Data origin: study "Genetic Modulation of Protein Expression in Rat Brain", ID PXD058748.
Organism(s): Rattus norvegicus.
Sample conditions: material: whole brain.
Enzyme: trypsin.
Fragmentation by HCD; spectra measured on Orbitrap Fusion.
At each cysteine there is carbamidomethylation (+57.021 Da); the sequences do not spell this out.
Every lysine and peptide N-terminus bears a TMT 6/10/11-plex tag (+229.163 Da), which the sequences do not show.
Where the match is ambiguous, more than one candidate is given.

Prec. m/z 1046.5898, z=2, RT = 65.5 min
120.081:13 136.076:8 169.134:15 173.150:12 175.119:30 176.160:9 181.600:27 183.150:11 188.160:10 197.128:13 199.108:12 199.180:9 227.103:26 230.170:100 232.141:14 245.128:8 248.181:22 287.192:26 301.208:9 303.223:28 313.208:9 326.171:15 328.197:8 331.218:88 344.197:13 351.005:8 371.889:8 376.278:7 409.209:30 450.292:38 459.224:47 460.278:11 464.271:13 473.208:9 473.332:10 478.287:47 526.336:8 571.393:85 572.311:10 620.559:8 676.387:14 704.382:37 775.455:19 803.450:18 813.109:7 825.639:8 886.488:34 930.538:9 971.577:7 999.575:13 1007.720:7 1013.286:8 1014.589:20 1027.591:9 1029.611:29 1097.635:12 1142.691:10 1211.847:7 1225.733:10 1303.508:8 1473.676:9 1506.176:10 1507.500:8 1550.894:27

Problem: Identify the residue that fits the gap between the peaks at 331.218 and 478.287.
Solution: The residue matching the gap of 147.069 is phenylalanine (F), residue mass 147.068.

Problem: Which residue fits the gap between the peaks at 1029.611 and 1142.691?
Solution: They sit 113.080 apart, and that matches leucine or isoleucine (L/I) (residue mass 113.084).

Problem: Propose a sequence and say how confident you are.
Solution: TFPEVM[Oxidation]IPVFDILLGR [99%]

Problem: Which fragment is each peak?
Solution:
- y(1) +R, 175.119
- y(2) +G, 232.141
- y(5) +ILL, 571.393
- y(9), 1029.611
- y(10) +I, 1142.691
- b(1) +T, 331.218
- b(2) +F, 478.287
- b(4) +PE, 704.382
- b(5) +V, 803.450
- y(3)-NH3, 328.197
- y(11)-CH4SO, 1225.733
- y(14)-CH4SO, 1550.894
- b(2)-H2O, 460.278
- b(6)-CH4SO, 886.488
- b(7)-CH4SO, 999.575
- a(1), 303.223
- a(2), 450.292
- a(4), 676.387
- a(5), 775.455
- precursor-CH4SO++, 1014.589
- int. PEV, 326.171
- int. PVF, 344.197
- int. PVFD, 459.224
- int. PEVM[Oxidation], 473.208
- int. PVFDI, 572.311
- imm F, 120.081
- cleaved tag, 230.170

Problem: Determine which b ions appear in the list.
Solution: b1, b2, b4 and b5.

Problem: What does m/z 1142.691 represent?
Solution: The m/z 1142.691 peak is y(10), meaning the last 10 residues (IPVFDILLGR), charge 1+.

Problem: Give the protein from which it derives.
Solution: Ubiquitin conjugation factor E4 A (Ube4a, Q6P7A2), residues 264 to 279.

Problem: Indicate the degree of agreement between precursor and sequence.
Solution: The calculated m/z is 1046.5893, so the error is +0.4 ppm.